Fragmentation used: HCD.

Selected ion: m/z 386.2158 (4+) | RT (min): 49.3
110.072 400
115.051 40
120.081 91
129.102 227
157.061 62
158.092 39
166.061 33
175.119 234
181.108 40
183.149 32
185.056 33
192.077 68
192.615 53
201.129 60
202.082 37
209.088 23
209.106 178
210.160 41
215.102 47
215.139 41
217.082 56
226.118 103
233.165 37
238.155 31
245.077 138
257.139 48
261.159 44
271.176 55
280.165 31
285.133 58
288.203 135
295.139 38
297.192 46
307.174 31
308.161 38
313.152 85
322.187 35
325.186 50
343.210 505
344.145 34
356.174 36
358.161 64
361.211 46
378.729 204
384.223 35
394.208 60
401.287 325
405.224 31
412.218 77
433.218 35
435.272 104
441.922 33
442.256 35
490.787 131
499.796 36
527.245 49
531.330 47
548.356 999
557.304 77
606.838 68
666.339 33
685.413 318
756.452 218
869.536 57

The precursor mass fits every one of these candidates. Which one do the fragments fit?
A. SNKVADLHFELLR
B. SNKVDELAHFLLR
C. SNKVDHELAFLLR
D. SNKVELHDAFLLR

Candidate B: SNKVDELAHFLLR. The counts of b and y ions that match are 7 for A, 14 for B, 8 for C and 7 for D.

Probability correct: 0.99
Fragment annotation:
110.07  Imm-H
120.08  Imm-F
158.09  y(1)-NH3
175.12  y(1)
185.06  b(2)-NH3
202.08  b(2)
215.10  internal VD
217.08  internal DE-CO
233.17  internal FL-CO
245.08  internal DE
257.14  internal HF-CO
261.16  internal FL
271.18  y(2)-NH3
285.13  internal HF
288.20  y(2)
313.15  b(3)-NH3
322.19  internal LAH
343.21  y(5)²⁺
344.15  internal VDE
356.17  internal AHF
358.16  internal DEL
378.73  y(6)²⁺
401.29  y(3)
412.22  b(4)-NH3
435.27  y(7)²⁺
490.79  y(8)-H2O²⁺
499.80  y(8)²⁺
527.25  b(5)-NH3
531.33  y(4)-NH3
548.36  y(4)
557.30  y(9)²⁺
606.84  y(10)²⁺
685.41  y(5)
756.45  y(6)
869.54  y(7)